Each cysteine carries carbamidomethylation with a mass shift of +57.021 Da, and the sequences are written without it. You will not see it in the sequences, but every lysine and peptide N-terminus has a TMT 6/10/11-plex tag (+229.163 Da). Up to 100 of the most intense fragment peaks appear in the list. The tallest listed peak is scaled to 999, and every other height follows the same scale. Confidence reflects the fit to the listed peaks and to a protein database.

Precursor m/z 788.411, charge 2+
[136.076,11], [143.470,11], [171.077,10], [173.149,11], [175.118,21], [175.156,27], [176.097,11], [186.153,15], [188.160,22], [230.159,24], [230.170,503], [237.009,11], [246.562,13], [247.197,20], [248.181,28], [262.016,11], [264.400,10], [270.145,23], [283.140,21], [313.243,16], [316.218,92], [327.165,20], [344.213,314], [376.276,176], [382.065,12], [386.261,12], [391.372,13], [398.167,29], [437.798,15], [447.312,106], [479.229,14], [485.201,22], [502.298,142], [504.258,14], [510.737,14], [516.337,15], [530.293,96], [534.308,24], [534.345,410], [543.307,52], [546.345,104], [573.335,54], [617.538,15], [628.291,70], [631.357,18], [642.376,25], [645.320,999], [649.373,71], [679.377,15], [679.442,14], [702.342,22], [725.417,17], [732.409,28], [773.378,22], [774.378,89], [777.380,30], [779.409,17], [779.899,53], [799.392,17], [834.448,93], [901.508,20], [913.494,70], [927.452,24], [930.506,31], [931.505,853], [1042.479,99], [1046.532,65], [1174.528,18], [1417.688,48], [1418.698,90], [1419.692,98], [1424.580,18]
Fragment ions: whole tag (230.170) | internal PGQ (283.140) | a1 (316.218) | b1 (344.213) | y1 (376.276) | internal DPGQ (398.167) | y2 (447.312) | internal PGQDS (485.201) | a2 (502.298) | y3-H2O (516.337) | b2 (530.293) | y3 (534.345) | b3-NH3 (628.291) | y4-H2O (631.357) | b3 (645.320) | y4 (649.373) | parent-H2O++ (779.409) | parent-NH3++ (779.899) | b5 (799.392) | y6 (834.448) | y7-H2O (913.494) | b6 (927.452) | y7 (931.505) | b7 (1042.479) | y8 (1046.532)
Leading candidate: NWDPGQDSAK 0.99
Mods: only the fixed ones
Chemical formula: C63[13C]8H108N16[15N]2O22
Calculated mass: 1574.8095 Da
Backbone bonds with an ion: 9 of 9
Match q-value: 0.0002
From protein: Cell surface hyaluronidase CEMIP2 (CEMIP2, Q9UHN6)
Position in protein: 122-131
Organism: Homo sapiens
Observed mass: 1574.807 Da

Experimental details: In terms of species, the sample is from Homo sapiens. Proteogenomic study of lung adenocarcinoma in never-smokers lacking EGFR and ALK alterations, integrating genome, transcriptome and TMT-based proteome and phosphoproteome of tumors and adjacent normal tissue. Tumors were classified into proliferation, immune, angiogenesis and metabolism subgroups with distinct outcomes. Each run is one high-pH fraction of a TMT 10-plex set mixing several patients' samples. Peptides were generated by digestion with trypsin. MS instrument: Q Exactive | fragmentation: HCD.